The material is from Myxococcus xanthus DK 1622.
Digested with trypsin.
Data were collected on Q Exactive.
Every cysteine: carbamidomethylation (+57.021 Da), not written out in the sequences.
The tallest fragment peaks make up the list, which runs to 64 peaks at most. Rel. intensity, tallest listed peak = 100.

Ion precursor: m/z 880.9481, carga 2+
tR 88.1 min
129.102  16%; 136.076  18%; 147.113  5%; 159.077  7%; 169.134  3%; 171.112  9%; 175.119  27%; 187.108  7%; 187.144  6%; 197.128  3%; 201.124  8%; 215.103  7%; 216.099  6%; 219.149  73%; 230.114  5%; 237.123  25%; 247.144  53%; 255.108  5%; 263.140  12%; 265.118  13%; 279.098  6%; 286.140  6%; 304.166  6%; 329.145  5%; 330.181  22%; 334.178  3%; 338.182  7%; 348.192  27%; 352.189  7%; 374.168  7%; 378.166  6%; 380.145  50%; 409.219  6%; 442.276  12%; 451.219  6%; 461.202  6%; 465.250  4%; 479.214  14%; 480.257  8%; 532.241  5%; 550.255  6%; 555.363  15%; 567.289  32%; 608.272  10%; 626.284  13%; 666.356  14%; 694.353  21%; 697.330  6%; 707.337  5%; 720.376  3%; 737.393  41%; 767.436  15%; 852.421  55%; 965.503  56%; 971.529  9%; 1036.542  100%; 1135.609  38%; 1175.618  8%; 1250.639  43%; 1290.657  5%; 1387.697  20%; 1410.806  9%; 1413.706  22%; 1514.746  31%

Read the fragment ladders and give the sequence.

Converting the precursor at m/z 880.9481 (2+) to neutral mass gives 1759.882 Da.

The y ladder begins at 19.018 (water plus a proton) and is read from the C-terminus:
y1 175.119: +156.101 = R
y2 338.182: +163.063 = Y
y3 409.219: +71.037 = A
y4 480.257: +71.038 = A
y5 567.289: +87.032 = S
y6 666.356: +99.067 = V
y7 737.393: +71.037 = A
y8 852.421: +115.028 = D
y9 965.503: +113.082 = L/I
y10 1036.542: +71.039 = A
y11 1135.609: +99.067 = V
y12 1250.639: +115.030 = D
y13 1413.706: +163.067 = Y
y14 1514.746: +101.040 = T
Remaining mass between the last y ion and MH+: 246.14 = a gap that fits F + V (order open)

b series (read from the N-terminus; start 1.007, a proton):
b2 247.144: +246.137 = a gap that fits F + V (order open)
b3 348.192: +101.048 = T
b5 626.284: +278.092 = a gap that fits D + Y, or F + M, or M + M(+15.99) (order open)

What the steps support is [246.137 Da]TYDVALDAVSAAYR; they leave the rest open. L is written for L/I.

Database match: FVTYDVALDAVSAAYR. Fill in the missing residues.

246.137 Da is FV, whose residues add up to 246.137.
Total: 1759.878 Da calculated, 1759.882 Da from the precursor.

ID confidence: 0.99
Annotated peaks: 175.12 y1, 338.18 y2, 409.22 y3, 480.26 y4, 567.29 y5, 666.36 y6, 737.39 y7, 852.42 y8, 965.50 y9, 1036.54 y10, 1135.61 y11, 1250.64 y12, 1413.71 y13, 1514.75 y14, 247.14 b2, 348.19 b3, 626.28 b5, 330.18 b3-H2O, 608.27 b5-H2O, 707.34 b6-H2O, 219.15 a2, 159.08 SA internal, 171.11 VA internal, 187.11 VS internal, 201.12 VT internal, 215.10 DV internal, 230.11 SAA internal, 237.12 TY-CO internal, 265.12 TY internal, 279.10 YD internal, 286.14 DVA internal, 378.17 YDV internal, 380.15 TYD internal, 479.21 VTYD internal, 136.08 imm(Y)